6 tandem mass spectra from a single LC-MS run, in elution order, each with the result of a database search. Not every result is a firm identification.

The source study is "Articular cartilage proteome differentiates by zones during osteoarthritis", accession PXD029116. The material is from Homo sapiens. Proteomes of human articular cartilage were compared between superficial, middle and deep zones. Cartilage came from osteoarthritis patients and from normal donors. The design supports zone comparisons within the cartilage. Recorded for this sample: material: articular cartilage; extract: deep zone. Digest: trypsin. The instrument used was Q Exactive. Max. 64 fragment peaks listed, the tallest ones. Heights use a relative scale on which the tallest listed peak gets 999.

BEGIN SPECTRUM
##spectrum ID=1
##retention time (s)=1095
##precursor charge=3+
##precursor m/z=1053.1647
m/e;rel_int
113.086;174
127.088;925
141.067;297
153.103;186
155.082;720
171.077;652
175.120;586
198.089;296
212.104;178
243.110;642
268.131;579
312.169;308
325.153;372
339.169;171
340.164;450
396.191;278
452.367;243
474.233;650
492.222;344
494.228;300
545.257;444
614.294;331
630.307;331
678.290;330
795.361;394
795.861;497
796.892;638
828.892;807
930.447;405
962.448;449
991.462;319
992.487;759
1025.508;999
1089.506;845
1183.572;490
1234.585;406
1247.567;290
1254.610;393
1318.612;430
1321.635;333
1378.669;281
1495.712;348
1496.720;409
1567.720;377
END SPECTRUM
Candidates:
* GGAGPP(ox)GPEGGKGAAGP(ox)PGP(ox)PGAAGTP(ox)GLQGM(ox)P(ox)GER 30%
Fragment ions: 1025.508 [y10-CH4SO] | 1089.506 [y10] | 828.892 [y17^2] | 474.233 [y4] | 243.110 [b4] | 796.892 [y17-CH4SO^2] | 175.120 [y1] | 268.131 [GPP(ox) internal] | 1183.572 [y12-CH4SO] | 340.164 [b5] | 962.448 [y20^2] | 545.257 [y10^2] | 1318.612 [y13] | 1234.585 [b16] | 930.447 [y20-CH4SO^2] | 1254.610 [y13-CH4SO] | 325.153 [GPP(ox)G internal] | 492.222 [b7-H2O] | 614.294 [y6-CH4SO] | 678.290 [y6] | 312.169 [a5] | 494.228 [PP(ox)GPE internal] | 1247.567 [y12] | 339.169 [AGPP(ox) internal]

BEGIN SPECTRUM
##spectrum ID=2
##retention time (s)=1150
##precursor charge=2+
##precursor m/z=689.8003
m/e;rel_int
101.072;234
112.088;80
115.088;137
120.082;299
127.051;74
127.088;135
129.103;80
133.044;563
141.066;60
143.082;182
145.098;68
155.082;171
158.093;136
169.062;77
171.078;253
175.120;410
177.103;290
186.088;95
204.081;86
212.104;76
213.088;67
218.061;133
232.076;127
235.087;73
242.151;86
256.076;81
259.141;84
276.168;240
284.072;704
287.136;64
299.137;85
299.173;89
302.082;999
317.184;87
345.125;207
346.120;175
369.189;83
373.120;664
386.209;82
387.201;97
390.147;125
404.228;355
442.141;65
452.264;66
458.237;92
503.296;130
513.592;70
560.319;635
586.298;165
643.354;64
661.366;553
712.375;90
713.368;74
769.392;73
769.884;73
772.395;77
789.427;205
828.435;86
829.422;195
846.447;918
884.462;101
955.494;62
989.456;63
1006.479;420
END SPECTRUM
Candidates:
* C(pyrocam)SAAC(cam)GQTGVQTR 70%
Fragment ions: 302.082 [b3] | 846.447 [y8] | 284.072 [b3-H2O] | 373.120 [b4] | 560.319 [y5] | 133.044 [Imm-C(cam)] | 661.366 [y6] | 1006.479 [y9] | 175.120 [y1] | 404.228 [y3] | 276.168 [y2] | 101.072 [Imm-Q] | 345.125 [a4] | 789.427 [y7] | 829.422 [y8-NH3] | 143.082 [AA internal] | 346.120 [C(cam)GQ internal] | 115.088 [AA-CO internal] | 158.093 [y1-NH3] | 218.061 [C(cam)G internal] | 503.296 [y4] | 232.076 [AC(cam) internal] | 390.147 [SAAC(cam) internal] | 387.201 [y3-NH3] | 186.088 [GQ internal] | 828.435 [y8-H2O] | 204.081 [AC(cam)-CO internal] | 259.141 [y2-NH3] | 386.209 [y7-H2O^2] | 112.088 [Imm-R-NH3] | 772.395 [y7-NH3] | 287.136 [GQT internal] | 643.354 [y6-H2O] | 989.456 [y9-NH3]

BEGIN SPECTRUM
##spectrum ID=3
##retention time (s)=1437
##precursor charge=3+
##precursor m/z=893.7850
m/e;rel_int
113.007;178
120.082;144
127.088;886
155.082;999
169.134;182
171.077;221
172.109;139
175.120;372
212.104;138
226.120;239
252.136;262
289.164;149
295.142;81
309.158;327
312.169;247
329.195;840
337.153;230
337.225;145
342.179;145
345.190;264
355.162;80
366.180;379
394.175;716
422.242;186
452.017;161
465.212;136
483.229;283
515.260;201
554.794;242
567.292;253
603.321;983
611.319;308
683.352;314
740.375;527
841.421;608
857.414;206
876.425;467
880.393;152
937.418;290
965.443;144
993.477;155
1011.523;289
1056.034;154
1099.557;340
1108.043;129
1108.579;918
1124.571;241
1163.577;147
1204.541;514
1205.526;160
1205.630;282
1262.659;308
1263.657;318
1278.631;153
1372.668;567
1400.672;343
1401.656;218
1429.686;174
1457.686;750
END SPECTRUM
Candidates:
* QGAPGASGDRGPP(ox)GPVGPPGLTGPAGEPGR 35%
Fragment ions: 155.082 [PG internal] | 603.321 [y13^2] | 1108.579 [y12] | 127.088 [PG-CO internal] | 329.195 [y3] | 1457.686 [b17-NH3] | 394.175 [b5-NH3] | 841.421 [y9] | 740.375 [y8] | 1204.541 [b14-NH3] | 175.120 [y1] | 1400.672 [b16-NH3] | 1099.557 [y24^2] | 309.158 [GPPG internal] | 1263.657 [y14 13C] | 683.352 [y7] | 1262.659 [y14] | 937.418 [b11-NH3] | 1011.523 [y11] | 1205.630 [y13] | 252.136 [GPP internal] | 312.169 [y3-NH3] | 554.794 [y12^2] | 226.120 [GAP internal] | 337.153 [b4-NH3] | 171.077 [P(ox)G internal] | 515.260 [y5] | 1056.034 [y23^2] | 880.393 [b10-NH3] | 1163.577 [y26^2] | 342.179 [y7^2] | 465.212 [b6-NH3] | 355.162 [PAGE internal]

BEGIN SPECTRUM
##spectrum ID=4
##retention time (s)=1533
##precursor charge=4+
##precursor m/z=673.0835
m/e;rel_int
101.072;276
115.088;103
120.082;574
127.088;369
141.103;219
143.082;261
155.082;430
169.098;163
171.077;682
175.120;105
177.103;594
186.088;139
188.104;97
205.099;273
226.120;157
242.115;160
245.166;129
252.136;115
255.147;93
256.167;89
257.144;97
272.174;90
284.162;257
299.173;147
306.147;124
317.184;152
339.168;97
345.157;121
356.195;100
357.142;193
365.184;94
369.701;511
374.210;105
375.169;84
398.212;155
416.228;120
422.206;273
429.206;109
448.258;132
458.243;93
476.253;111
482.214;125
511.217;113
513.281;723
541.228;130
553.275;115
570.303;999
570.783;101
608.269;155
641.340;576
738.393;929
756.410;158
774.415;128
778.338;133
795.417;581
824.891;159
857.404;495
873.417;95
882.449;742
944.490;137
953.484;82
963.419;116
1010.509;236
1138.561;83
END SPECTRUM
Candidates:
* GFTGLQGLP(ox)GPPGPSGDQGASGPAGPSGPR 70%
Fragment ions: 570.303 [y6] | 738.393 [y8] | 882.449 [y10] | 513.281 [y5] | 171.077 [P(ox)G internal] | 177.103 [a2] | 795.417 [y9] | 641.340 [y7] | 120.082 [Imm-F] | 369.701 [y8^2] | 155.082 [GP internal] | 127.088 [GP-CO internal] | 101.072 [Imm-Q] | 205.099 [b2] | 422.206 [P(ox)GPPG internal] | 143.082 [P(ox)G-CO internal] | 284.162 [GLP(ox) internal] | 1010.509 [y12] | 141.103 [PA-CO internal] | 357.142 [PSGD internal] | 169.098 [PA internal] | 242.115 [GPS internal] | 824.891 [y19^2] | 756.410 [b8-H2O] | 226.120 [GPA internal] | 398.212 [y9^2] | 299.173 [GLQ internal] | 186.088 [QG internal] | 944.490 [b10] | 448.258 [a5] | 774.415 [b8] | 306.147 [b3] | 345.157 [b4-H2O] | 416.228 [y4] | 252.136 [GPP internal] | 553.275 [y6-NH3] | 511.217 [PGPSGD internal] | 476.253 [b5] | 175.120 [y1] | 356.195 [GLQG internal] | 257.144 [y5^2] | 339.168 [PGPS internal] | 873.417 [y20^2] | 365.184 [P(ox)GPP internal] | 255.147 [y2-NH3] | 458.243 [b5-H2O] | 272.174 [y2] | 1138.561 [y13] | 953.484 [y11]

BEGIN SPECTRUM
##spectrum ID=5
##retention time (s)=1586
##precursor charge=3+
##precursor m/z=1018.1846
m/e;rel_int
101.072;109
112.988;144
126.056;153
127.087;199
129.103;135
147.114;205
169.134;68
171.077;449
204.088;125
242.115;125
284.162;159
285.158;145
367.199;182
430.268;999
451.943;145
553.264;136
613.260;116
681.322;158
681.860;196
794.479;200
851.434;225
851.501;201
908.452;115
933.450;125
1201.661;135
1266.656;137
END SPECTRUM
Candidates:
* GIP(ox)GPVGEQGLP(ox)GAAGQDGPP(ox)GPM(ox)GPPGLP(ox)GLK 20%
* GIP(ox)GPVGEQGLP(ox)GAAGQDGP(ox)P(ox)GPMGPPGLP(ox)GLK 15%
These differ only in where the modification sits.
Fragment ions (top candidate): 430.268 [y4] | 171.077 [P(ox)G internal] | 851.434 [b9] | 147.114 [y1] | 851.501 [y9] | 794.479 [y8] | 681.860 [y14^2] | 367.199 [P(ox)GPV internal] | 284.162 [b3] | 553.264 [P(ox)GPVGE internal] | 129.103 [y1-H2O] | 1201.661 [y13-CH4SO] | 242.115 [P(ox)GA internal] | 908.452 [b10] | 101.072 [Imm-Q]

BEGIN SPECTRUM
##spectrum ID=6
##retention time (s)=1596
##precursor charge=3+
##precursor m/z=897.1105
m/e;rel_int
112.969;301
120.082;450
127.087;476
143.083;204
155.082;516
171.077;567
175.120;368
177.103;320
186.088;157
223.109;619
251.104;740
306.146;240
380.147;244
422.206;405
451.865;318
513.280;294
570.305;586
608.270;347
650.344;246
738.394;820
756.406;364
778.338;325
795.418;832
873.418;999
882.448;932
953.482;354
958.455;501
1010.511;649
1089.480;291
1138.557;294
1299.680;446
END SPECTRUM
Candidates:
* GFTGLQGLP(ox)GPPGPSGDQGASGPAGPSGPR 35%
Fragment ions: 873.418 [y20^2] | 882.448 [y10] | 795.418 [y9] | 738.394 [y8] | 1010.511 [y12] | 570.305 [y6] | 171.077 [P(ox)G internal] | 155.082 [GP internal] | 958.455 [y22^2] | 127.087 [GP-CO internal] | 120.082 [Imm-F] | 422.206 [P(ox)GPPG internal] | 175.120 [y1] | 756.406 [b8-H2O] | 953.482 [y11] | 177.103 [a2] | 513.280 [y5] | 1138.557 [y13] | 306.146 [b3] | 143.083 [P(ox)G-CO internal] | 186.088 [QG internal]